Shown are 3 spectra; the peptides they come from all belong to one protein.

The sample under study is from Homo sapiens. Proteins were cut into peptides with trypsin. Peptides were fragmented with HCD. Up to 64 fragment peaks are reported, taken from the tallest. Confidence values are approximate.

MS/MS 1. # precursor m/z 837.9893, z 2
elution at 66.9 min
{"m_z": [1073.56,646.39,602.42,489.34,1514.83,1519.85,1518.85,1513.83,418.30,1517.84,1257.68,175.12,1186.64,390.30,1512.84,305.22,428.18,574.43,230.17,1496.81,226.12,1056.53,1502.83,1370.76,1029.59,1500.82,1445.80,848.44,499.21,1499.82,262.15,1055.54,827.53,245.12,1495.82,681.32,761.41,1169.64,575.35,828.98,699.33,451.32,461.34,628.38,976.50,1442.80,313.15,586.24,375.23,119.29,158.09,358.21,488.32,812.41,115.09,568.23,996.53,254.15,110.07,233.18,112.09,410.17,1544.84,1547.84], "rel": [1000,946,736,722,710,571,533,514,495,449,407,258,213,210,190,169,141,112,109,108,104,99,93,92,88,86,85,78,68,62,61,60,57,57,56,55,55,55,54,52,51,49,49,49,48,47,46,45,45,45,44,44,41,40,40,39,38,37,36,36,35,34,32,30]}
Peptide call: (+304.21)-LALPQSDASLLSR (confident)
Peak annotations:
112.09: imm R-NH3
158.09: y1-NH3
175.12: y1
226.12: int PQ
245.12: y2-NH3
262.15: y2
305.22: tag ion
313.15: int PQS
358.21: y3-NH3
375.23: y3
390.30: a1
418.30: b1
428.18: int PQSD
461.34: a2
488.32: y4
489.34: b2
499.21: int PQSDA
574.43: a3
575.35: y5
586.24: int PQSDAS
602.42: b3
628.38: y6-H2O
646.39: y6
761.41: y7
827.53: b5
828.98: precursor-H2O 2+
848.44: y8
976.50: y9
1029.59: b7
1055.54: y10-H2O
1056.53: y10-NH3
1073.56: y10
1169.64: b9-H2O
1186.64: y11
1257.68: y12

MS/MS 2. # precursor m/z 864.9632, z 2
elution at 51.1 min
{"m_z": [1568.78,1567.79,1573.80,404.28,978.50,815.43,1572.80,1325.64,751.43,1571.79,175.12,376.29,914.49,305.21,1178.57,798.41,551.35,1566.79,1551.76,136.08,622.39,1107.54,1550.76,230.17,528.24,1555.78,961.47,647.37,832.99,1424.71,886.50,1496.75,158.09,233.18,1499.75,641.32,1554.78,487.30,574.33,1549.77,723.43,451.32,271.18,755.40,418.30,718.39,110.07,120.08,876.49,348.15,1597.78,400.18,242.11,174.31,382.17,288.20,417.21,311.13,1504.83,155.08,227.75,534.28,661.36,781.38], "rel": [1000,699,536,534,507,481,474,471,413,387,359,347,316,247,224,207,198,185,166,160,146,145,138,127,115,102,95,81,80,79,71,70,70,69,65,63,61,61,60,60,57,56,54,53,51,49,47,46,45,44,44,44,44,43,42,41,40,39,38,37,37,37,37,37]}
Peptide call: (+304.21)-VFAEYPGSSAQLR (confident)
Peak annotations:
120.08: imm F
136.08: imm Y
155.08: int PG
158.09: y1-NH3
175.12: y1
242.11: int PGS
271.18: y2-NH3
288.20: y2
305.21: tag ion
348.15: int FAE
376.29: a1
400.18: int PGSSA
404.28: b1
487.30: y4
528.24: int PGSSAQ
551.35: b2
574.33: y5
622.39: b3
661.36: y6
718.39: y7
723.43: a4
751.43: b4
798.41: y8-NH3
815.43: y8
886.50: a5
914.49: b5
961.47: y9-NH3
978.50: y9
1107.54: y10
1178.57: y11
1325.64: y12
1424.71: b11-NH3

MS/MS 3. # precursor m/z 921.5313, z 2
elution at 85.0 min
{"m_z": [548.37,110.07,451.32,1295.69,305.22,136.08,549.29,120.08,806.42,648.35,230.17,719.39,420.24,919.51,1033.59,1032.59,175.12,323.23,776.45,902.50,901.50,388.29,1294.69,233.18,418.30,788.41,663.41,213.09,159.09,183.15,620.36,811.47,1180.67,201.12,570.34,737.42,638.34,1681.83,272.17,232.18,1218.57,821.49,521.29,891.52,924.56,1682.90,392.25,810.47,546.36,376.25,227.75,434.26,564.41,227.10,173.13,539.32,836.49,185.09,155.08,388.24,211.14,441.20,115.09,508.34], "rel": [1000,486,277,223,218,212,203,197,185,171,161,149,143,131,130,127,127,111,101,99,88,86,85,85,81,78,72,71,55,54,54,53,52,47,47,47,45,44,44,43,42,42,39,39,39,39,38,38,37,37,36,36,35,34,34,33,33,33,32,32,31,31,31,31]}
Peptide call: (+304.21)-DEVASLLFDPK(+304.21) (confident)
Peak annotations:
120.08: imm F
173.13: int SL-CO
185.09: int DP-CO
201.12: int SL
213.09: int DP
305.22: tag ion
392.25: a1
420.24: b1
451.32: y1
521.29: a2
548.37: y2
549.29: b2
620.36: a3
648.35: b3
663.41: y3
719.39: b4
788.41: b5-H2O
806.42: b5
810.47: y4
891.52: a6
901.50: b6-H2O
902.50: b6-H2O M+1
919.51: b6
1032.59: b7
1033.59: b7 M+1
1294.69: b9

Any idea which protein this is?
HEAT repeat-containing protein 1 (HEATR1, Q9H583).